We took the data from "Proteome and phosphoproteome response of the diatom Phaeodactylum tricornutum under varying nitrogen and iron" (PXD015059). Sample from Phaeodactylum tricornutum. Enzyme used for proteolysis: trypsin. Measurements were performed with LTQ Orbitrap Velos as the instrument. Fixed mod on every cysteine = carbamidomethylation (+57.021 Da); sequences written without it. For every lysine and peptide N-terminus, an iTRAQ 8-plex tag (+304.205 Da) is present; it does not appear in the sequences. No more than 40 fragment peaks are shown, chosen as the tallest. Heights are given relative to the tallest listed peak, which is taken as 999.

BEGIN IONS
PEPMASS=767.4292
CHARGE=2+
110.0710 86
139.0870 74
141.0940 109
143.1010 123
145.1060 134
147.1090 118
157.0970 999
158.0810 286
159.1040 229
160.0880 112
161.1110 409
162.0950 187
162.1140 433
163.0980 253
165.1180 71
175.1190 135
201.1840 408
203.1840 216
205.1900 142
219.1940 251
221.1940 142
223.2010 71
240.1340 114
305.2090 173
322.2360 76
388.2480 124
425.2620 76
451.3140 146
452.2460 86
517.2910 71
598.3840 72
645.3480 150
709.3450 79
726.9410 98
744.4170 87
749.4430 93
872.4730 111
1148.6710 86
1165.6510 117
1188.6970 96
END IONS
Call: M[Oxidation]EQVQFK (0.90)
Backbone bonds with an ion: 4 of 6
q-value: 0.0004
Observed mass: 1532.844 Da
Fragment annotation:
y(1)	451.3140
y(2)	598.3840
b(1)	452.2460
b(3)	709.3450
b(2)-CH4SO	517.2910
b(3)-CH4SO	645.3480
b(4)-CH4SO	744.4170
b(5)-CH4SO	872.4730